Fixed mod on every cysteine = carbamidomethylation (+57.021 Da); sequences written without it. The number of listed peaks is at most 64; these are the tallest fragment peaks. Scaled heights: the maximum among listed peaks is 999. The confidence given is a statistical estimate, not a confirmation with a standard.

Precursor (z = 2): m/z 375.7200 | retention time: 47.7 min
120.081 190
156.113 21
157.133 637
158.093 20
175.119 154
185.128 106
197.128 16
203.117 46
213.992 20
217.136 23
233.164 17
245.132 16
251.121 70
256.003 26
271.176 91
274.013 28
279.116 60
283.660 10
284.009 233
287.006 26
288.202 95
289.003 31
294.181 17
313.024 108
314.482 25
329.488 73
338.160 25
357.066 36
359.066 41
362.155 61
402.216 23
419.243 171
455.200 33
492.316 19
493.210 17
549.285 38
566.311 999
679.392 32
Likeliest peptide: AIFMLR [99%]
Precursor error: -0.5 ppm | Share of listed intensity explained: 75% | Source protein: LRP chaperone MESD (MESD, Q14696) | Protein positions: 157-162 | Taxon: Homo sapiens | Order not shown by the fragments: none
Annotation:
- 120.081: imm F
- 157.133: a2
- 158.093: y1-NH3
- 175.119: y1
- 185.128: b2
- 217.136: ML-CO internal
- 245.132: ML internal
- 251.121: FM-CO internal
- 271.176: y2-NH3
- 279.116: FM internal
- 283.660: y4²⁺
- 288.202: y2
- 402.216: y3-NH3
- 419.243: y3
- 549.285: y4-NH3
- 566.311: y4
- 679.392: y5

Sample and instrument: Derived from Homo sapiens. Protein digestion was performed with trypsin. Fragmentation was carried out by HCD.